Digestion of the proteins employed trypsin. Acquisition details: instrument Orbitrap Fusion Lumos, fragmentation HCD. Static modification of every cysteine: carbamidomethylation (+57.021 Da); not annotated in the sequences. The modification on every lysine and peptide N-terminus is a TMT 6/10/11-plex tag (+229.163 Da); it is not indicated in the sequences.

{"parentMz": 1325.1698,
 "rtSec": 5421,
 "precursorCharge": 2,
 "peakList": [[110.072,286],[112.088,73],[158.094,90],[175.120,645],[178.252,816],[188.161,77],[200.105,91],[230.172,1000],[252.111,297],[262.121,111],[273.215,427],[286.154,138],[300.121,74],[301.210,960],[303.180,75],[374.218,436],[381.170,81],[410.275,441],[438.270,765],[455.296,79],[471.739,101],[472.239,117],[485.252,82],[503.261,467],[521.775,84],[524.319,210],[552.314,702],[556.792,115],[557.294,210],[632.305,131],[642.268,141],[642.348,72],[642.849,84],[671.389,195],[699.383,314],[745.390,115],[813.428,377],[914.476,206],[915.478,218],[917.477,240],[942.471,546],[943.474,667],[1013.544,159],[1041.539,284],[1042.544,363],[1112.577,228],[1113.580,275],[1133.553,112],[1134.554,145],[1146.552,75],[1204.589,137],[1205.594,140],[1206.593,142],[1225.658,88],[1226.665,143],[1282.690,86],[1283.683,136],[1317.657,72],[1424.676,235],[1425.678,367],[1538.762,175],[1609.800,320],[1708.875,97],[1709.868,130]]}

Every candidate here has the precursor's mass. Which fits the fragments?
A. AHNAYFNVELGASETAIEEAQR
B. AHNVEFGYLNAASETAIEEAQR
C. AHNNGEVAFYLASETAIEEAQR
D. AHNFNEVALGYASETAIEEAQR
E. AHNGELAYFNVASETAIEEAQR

Which one? D, AHNFNEVALGYASETAIEEAQR. How many b and y ions match? 12 for A, 12 for B, 13 for C, 20 for D and 12 for E.

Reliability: 0.99
Labelled peaks: 110.072 -> imm. H, 112.088 -> imm. R-NH3, 158.094 -> y1-NH3, 175.120 -> y1, 200.105 -> internal AQ, 230.172 -> whole tag, 252.111 -> internal HN, 262.121 -> internal NF, 273.215 -> a1, 286.154 -> y2-NH3, 301.210 -> b1, 303.180 -> y2, 374.218 -> y3, 410.275 -> a2, 438.270 -> b2, 485.252 -> y4-H2O, 503.261 -> y4, 524.319 -> a3, 552.314 -> b3, 632.305 -> y5, 671.389 -> a4, 699.383 -> b4, 745.390 -> y6, 813.428 -> b5, 914.476 -> a6, 915.478 -> a6+i, 917.477 -> y8, 942.471 -> b6, 1013.544 -> a7, 1041.539 -> b7, 1042.544 -> b7+i, 1112.577 -> b8, 1113.580 -> b8+i, 1133.553 -> y10, 1134.554 -> y10+i, 1204.589 -> y11, 1205.594 -> y11+i, 1206.593 -> y11+2i, 1225.658 -> b9, 1282.690 -> b10, 1424.676 -> y13, 1425.678 -> y13+i